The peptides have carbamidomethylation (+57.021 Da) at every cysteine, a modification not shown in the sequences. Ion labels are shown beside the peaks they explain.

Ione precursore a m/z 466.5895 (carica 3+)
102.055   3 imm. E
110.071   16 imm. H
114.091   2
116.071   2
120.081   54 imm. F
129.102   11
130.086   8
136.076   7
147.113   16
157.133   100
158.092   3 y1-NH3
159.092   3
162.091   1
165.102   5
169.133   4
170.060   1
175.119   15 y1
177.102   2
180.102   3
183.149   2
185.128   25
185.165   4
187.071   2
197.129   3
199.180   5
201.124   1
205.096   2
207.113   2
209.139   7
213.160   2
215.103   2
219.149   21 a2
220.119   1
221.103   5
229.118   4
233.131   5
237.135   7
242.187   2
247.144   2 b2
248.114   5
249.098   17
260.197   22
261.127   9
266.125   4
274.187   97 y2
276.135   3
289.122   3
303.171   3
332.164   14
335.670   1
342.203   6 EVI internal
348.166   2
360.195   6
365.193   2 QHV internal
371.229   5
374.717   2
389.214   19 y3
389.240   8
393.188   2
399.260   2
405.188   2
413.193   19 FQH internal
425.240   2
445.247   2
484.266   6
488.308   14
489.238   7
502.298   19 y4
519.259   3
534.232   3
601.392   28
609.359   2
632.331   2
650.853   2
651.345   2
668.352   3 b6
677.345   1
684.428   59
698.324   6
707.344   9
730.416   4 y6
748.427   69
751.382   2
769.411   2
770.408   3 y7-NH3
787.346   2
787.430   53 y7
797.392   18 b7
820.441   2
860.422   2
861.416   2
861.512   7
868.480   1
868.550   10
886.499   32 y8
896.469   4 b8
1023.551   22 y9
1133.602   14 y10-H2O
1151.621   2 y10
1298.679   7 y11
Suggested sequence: VFQHVGEVIDVR
Estimated confidence: very strong
Calculated monoisotopic mass: 1396.7463 Da
Matched intensity: 42%
Observed mass: 1396.747 Da
Order taken from the database: none

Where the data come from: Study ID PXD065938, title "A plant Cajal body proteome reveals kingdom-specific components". Sample species: Nicotiana benthamiana. Sample details: material: leaf nuclear fractions and isolated Cajal bodies; extract: fluorescence-activated sorted nuclei and particles, crosslink reversed; method: label-free, Orbitrap Exploris 480, top20 HCD; pooled peak list. Proteolytic enzyme: trypsin. Multiply charged fragments may be listed at their singly charged m/z, since the data were charge-deconvoluted.